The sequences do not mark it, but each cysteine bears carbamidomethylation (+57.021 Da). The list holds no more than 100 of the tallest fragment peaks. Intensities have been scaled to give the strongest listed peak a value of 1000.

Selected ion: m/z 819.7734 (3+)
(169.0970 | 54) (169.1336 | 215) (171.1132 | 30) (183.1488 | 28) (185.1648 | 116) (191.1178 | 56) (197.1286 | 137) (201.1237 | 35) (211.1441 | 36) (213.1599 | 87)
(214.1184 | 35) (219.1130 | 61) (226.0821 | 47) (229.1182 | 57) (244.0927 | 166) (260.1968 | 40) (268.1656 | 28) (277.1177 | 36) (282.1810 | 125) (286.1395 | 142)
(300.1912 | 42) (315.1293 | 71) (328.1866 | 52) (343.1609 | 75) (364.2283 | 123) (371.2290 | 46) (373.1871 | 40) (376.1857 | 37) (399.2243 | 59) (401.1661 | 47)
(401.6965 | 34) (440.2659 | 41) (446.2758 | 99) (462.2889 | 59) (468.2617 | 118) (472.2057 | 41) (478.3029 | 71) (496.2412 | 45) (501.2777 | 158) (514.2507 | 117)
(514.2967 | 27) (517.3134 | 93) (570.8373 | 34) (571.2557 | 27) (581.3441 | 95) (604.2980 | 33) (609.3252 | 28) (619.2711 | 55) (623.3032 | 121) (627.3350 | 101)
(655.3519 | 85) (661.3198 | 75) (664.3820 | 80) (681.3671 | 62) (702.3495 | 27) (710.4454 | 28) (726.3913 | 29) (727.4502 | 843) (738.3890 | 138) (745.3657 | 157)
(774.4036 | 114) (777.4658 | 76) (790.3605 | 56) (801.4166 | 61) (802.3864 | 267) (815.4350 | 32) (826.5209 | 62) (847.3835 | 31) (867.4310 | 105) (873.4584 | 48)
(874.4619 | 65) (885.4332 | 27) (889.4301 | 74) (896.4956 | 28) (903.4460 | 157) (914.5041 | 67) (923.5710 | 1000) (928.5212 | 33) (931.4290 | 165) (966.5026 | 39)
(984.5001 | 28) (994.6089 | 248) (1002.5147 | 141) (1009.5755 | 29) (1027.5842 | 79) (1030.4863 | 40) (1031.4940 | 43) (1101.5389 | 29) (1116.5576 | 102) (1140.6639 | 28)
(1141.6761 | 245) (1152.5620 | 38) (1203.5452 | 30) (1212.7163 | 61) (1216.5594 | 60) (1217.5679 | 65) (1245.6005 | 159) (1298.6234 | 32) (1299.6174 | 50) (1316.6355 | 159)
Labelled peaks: 923.5710 (y8), 727.4502 (y6), 994.6089 (y9), 1141.6761 (y10), 169.1336 (int. PV-CO), 244.0927 (int. NE), 1316.6355 (b12), 1245.6005 (b11), 903.4460 (b8), 286.1395 (b3), 1002.5147 (b9), 197.1286 (int. PV), 282.1810 (int. PLA), 364.2283 (y6^2), 468.2617 (int. PLAW), 514.2507 (b5), 774.4036 (b7), 1116.5576 (b10), 627.3350 (b6), 446.2758 (y3), 581.3441 (int. PLAWL), 517.3134 (y4), 664.3820 (int. PVPLAW), 343.1609 (int. EVN), 478.3029 (int. PVPLA), 315.1293 (int. NEA), 826.5209 (y7), 1212.7163 (y11), 219.1130 (int. AF), 462.2889 (y8^2), 399.2243 (b4), 229.1182 (int. DI), 191.1178 (int. AF-CO), 169.0970 (int. AP), 1299.6174 (b12-NH3), 226.0821 (int. NE-H2O), 401.1661 (int. GDID), 371.2290 (a4), 496.2412 (b5-H2O), 472.2057 (int. EVNE), 260.1968 (y2), 376.1857 (int. DLF), 211.1441 (int. PL), 277.1177 (int. FE), 201.1237 (int. DI-CO), 214.1184 (int. VN), 1298.6234 (b12-H2O), 171.1132 (b2), 984.5001 (b9-H2O), 268.1656 (int. APV), 183.1488 (int. PL-CO), 609.3252 (b6-H2O), 885.4332 (b8-H2O)
Proposed peptides:
1. IGDIDLFEVNEAFAPVPLAWLK (confident, 99%)
PTMs: none
Bond coverage: 18 of 21
Organism: Cupriavidus necator
Order not shown by the fragments: I1-G2, P17-L18, L21-K22
Looks chimeric with: VLSMVDGVLLLVDAVEGPM[+15.9949]PQTR (3+, m/z 819.10): 213.1599 (b2), 300.1912 (b3), 501.2777 (y4), 702.3495 (b7), 745.3657 (y6), 801.4166 (b8), 802.3864 (y7), 914.5041 (b9), 931.4290 (y8), 1027.5842 (b10), 1101.5389 (y10), 1140.6639 (b11), 1216.5594 (y11)

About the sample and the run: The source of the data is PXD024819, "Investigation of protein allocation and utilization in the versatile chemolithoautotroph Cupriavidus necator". Sample origin: Cupriavidus necator H16. The study asks how the chemolithoautotroph Cupriavidus necator H16 allocates its proteome across growth conditions. Cells were grown in chemostats limited by fructose, formate, succinate or ammonium, with the dilution (growth) rate raised stepwise from 0.05 to 0.25 per hour. Steady-state proteomes were quantified label-free and used to constrain a resource balance analysis model. Experimental condition: strain: H16 (DSM 428); genome: GCA_000009285.2; material: whole cells; setting: chemostat steady state; medium: minimal medium, ammonium limitation (fructose carbon source); dilution rate: 0.20 per hour. Protease for the digest: trypsin. Run on Q Exactive HF, fragmented with HCD.